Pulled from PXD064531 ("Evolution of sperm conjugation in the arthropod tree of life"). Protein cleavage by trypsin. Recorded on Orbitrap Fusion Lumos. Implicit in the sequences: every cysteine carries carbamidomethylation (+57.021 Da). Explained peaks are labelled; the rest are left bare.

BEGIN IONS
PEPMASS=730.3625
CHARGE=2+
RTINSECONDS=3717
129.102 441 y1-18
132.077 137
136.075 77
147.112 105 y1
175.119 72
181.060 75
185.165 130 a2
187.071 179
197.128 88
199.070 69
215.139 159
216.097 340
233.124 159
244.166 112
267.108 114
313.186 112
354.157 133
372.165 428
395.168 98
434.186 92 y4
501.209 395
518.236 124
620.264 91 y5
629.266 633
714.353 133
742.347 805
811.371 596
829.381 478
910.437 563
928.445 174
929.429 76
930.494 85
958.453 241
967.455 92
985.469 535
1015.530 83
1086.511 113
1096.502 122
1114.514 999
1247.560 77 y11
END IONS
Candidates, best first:
* IVNSNAIQWN[Deamidated]GDK - about even, 40%
Measured neutral mass: 1458.710 Da